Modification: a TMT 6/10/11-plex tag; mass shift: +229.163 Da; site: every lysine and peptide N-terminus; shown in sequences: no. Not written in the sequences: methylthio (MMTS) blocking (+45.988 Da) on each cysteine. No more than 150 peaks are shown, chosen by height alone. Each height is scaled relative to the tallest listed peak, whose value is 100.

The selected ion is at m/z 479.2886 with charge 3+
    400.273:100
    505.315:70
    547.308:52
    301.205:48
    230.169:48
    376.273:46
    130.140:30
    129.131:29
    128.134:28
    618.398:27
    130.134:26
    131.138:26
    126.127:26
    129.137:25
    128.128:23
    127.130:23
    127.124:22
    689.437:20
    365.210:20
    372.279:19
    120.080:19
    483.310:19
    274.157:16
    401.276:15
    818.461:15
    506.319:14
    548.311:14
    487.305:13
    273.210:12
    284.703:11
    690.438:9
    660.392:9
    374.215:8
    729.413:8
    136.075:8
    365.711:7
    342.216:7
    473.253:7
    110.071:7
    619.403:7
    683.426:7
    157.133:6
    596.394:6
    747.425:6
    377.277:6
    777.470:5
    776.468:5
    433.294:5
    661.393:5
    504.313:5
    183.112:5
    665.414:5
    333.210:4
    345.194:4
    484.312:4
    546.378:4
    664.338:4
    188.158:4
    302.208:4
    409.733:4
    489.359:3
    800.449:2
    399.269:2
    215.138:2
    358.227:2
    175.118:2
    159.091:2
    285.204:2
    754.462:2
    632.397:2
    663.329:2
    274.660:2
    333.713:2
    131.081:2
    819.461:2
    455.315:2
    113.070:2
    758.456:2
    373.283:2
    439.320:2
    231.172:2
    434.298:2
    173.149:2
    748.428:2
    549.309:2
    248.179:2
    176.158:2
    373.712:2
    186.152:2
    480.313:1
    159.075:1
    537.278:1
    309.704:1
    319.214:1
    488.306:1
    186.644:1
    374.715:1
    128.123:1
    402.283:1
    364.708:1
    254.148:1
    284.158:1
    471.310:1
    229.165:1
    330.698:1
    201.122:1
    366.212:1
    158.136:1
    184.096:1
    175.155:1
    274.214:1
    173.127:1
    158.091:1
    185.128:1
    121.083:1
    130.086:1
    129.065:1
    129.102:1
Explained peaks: 376.273 y1 +K, 505.315 y2 +E, 618.398 y3 +I, 309.704 y3^2, 689.437 y4 +A, 776.468 y5 +S, 301.205 b1 +A, 400.273 b2 +V, 547.308 b3 +M(ox), 660.392 b4 +I, 747.425 b5 +S, 818.461 b6 +A, 487.305 y2-H2O, 758.456 y5-H2O, 483.310 b3-CH4SO, 596.394 b4-CH4SO, 683.426 b5-CH4SO, 729.413 b5-H2O, 754.462 b6-CH4SO, 800.449 b6-H2O, 273.210 a1, 372.279 a2, 632.397 a4, 131.081 internal-SA-CO, 157.133 internal-AI-CO, 159.075 internal-SA, 173.127 internal-IS-CO, 183.112 internal-IS-H2O, 185.128 internal-AI, 201.122 internal-IS, 230.169 intact tag, 126.127 reporter, 127.124 reporter, 127.130 reporter, 128.123 reporter, 128.128 reporter, 128.134 reporter, 129.131 reporter, 129.137 reporter, 130.134 reporter, 130.140 reporter, 131.138 reporter, 158.136 internal-AI-CO+i, 231.172 intact tag+i, 274.214 a1+i, 302.208 b1+i, 373.283 a2+i, 377.277 y1+i, 401.276 b2+i, 402.283 b2+2i, 484.312 b3-CH4SO+i, 488.306 y2-H2O+i, 506.319 y2+i, 548.311 b3+i, 619.403 y3+i, 661.393 b4+i, 690.438 y4+i, 748.428 b5+i, 819.461 b6+i
ID: AVM(ox)ISAIEK
Estimated probability: 0.99
Also possible: nothing close
Modifications: oxidation on M3
Monoisotopic mass: 1434.8522 Da
Precursor mass error: -5.7 ppm
Share of listed intensity explained: 81%
Backbone bonds with an ion: 8 of 8
Species: Mus musculus
Order not shown by the fragments: none

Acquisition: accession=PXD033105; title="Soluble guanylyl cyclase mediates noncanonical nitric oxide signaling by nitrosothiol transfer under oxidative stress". Species listed for the study: Mus musculus and Rattus norvegicus. Proteins were subjected to digestion with trypsin. Analysis was carried out on Q Exactive HF.